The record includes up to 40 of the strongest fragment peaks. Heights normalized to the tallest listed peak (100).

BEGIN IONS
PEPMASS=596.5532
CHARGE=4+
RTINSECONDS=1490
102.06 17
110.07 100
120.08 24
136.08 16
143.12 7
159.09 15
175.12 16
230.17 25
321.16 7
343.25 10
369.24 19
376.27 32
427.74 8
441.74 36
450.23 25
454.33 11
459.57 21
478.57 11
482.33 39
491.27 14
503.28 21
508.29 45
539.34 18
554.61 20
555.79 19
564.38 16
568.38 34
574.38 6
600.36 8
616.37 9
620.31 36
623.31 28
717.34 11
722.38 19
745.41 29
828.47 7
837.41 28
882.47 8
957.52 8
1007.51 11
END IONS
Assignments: 102.06 immonium E, 110.07 immonium H, 136.08 immonium Y, 175.12 y1, 230.17 tag ion, 321.16 y2-NH3, 343.25 b1, 441.74 b5++, 459.57 b9+++, 478.57 b10+++, 491.27 b6++, 503.28 b2, 508.29 y4, 554.61 b12+++, 555.79 b7++, 616.37 b3, 620.31 b8++, 623.31 y5, 722.38 y6, 745.41 b4, 837.41 y7, 882.47 b5, 1007.51 y9
Proposed sequence: (+229.16)-LC(+57.02)IEHVEEHGLDVDGLYR (99%)
PTMs: a TMT 6/10/11-plex tag on the N-terminus and carbamidomethylation on C2
Theoretical neutral mass: 2382.1841 Da
Matched intensity: 65%
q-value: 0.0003
Protein match: Rho GTPase-activating protein 12 (ARHGAP12, A0A8V0XT34)
Taxon: Gallus gallus
Residues whose order the peaks leave open: G15-Y17

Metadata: The sample under study is from Gallus gallus. Sample conditions: strain: specific-pathogen-free chicken; material: bursa of Fabricius; fraction: 5. Protein cleavage by trypsin. Acquisition: HCD on Q Exactive Plus.